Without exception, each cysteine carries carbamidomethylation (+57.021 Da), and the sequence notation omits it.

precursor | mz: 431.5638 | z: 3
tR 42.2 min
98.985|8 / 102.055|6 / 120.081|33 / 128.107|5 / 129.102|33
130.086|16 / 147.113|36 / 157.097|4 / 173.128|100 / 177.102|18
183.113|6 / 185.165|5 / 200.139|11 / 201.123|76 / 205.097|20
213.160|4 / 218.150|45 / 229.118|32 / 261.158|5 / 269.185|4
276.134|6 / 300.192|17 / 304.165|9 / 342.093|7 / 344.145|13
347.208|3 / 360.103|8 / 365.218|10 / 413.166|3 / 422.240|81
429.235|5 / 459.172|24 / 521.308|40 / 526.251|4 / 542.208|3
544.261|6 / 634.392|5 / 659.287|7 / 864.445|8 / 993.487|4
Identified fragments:
  147.113 y1
  218.150 y2
  365.218 y3
  183.113 y3++
  422.240 y4
  521.308 y5
  261.158 y5++
  634.392 y6
  864.445 y8
  993.487 y9
  201.123 b2
  300.192 b3
  429.235 b4
  544.261 b5
  659.287 b6
  129.102 y1-H2O
  130.086 y1-NH3
  200.139 y2-H2O
  347.208 y3-H2O
  526.251 b5-H2O
  173.128 a2
  157.097 int VG
  177.102 int GF-CO
  185.165 int IV-CO
  205.097 int GF
  213.160 int IV
  229.118 int VE
  276.134 int GFA
  304.165 int VGF
  342.093 int EDD-H2O
  344.145 int VED
  360.103 int EDD
  459.172 int VEDD
  102.055 Imm-E
  120.081 Imm-F
Peptide: SIVEDDLVGFAK (99%)
Calculated mass: 1291.6660 Da
Error: +2.8 ppm
Explained intensity: 97%
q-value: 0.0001
Protein: Phosphoglycerate kinase (pgk, B5Y8I0)
Species: Coprothermobacter proteolyticus
Order taken from the database: S1-I2

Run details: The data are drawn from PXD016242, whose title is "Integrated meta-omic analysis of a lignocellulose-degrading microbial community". Cleavage enzyme: trypsin. Acquired on Q Exactive with HCD.